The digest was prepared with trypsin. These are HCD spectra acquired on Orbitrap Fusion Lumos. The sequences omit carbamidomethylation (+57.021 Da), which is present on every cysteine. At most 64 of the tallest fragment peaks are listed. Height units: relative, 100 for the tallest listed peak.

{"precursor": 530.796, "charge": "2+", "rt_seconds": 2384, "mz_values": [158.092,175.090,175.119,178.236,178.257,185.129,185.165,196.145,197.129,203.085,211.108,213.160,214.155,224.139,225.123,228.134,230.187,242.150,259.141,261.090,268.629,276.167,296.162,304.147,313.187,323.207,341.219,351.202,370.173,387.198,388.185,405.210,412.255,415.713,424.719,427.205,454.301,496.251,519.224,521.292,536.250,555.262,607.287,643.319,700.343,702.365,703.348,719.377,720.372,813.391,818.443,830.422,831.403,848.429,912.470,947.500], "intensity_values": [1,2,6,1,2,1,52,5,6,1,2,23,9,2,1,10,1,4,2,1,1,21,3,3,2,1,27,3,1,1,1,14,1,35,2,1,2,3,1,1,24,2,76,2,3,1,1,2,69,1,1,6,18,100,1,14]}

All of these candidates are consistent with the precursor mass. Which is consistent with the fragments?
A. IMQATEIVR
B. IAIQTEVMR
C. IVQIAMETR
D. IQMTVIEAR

The answer is IVQIAMETR, option C.

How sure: 0.99
Annotation: 175.119 (y1), 276.167 (y2), 405.210 (y3), 536.250 (y4), 268.629 (y4^2+), 607.287 (y5), 304.147 (y5^2+), 720.372 (y6), 848.429 (y7), 424.719 (y7^2+), 947.500 (y8), 213.160 (b2), 341.219 (b3), 454.301 (b4), 158.092 (y1-17), 259.141 (y2-17), 387.198 (y3-18), 388.185 (y3-17), 519.224 (y4-17), 702.365 (y6-18), 703.348 (y6-17), 830.422 (y7-18), 831.403 (y7-17), 415.713 (y7-18^2+), 323.207 (b3-18), 185.165 (a2), 175.090 (int. AM-28), 185.129 (int. IA), 203.085 (int. AM), 214.155 (int. QI-28), 228.134 (int. VQ), 242.150 (int. QI), 261.090 (int. ME), 313.187 (int. QIA), 412.255 (int. VQIA)